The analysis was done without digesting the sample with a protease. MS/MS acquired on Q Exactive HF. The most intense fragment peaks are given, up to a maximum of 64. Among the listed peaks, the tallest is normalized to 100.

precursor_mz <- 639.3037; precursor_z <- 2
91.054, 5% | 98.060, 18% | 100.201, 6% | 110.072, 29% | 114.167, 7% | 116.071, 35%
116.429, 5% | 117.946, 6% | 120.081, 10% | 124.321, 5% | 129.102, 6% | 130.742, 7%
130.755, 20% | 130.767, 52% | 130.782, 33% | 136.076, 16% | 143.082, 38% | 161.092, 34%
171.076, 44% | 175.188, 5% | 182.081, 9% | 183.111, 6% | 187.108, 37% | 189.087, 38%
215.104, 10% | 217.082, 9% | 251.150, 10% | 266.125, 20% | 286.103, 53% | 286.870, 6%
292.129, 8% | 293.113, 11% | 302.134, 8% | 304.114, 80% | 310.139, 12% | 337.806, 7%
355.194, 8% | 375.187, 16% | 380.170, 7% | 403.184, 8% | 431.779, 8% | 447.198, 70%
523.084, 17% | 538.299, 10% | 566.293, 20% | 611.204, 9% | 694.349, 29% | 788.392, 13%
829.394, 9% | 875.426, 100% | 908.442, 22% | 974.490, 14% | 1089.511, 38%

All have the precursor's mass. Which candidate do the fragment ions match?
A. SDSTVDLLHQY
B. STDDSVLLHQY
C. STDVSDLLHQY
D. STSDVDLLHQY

Option C. Matched b and y ions per candidate: 4 for A, 7 for B, 10 for C and 6 for D.

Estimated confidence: very high
Fragment matches:
m/z 182.08: y1 +Y
m/z 310.14: y2 +Q
m/z 447.20: y3 +H
m/z 788.39: y6 +DLL
m/z 875.43: y7 +S
m/z 974.49: y8 +V
m/z 1089.51: y9 +D
m/z 189.09: b2 +ST
m/z 304.11: b3 +D
m/z 403.18: b4 +V
m/z 292.13: y2-H2O
m/z 293.11: y2-NH3
m/z 171.08: b2-H2O
m/z 286.10: b3-H2O
m/z 161.09: a2
m/z 375.19: a4
m/z 187.11: int. VS
m/z 215.10: int. DV
m/z 217.08: int. TD
m/z 251.15: int. LH
m/z 266.13: int. HQ
m/z 302.13: int. DVS
m/z 110.07: imm H
m/z 136.08: imm Y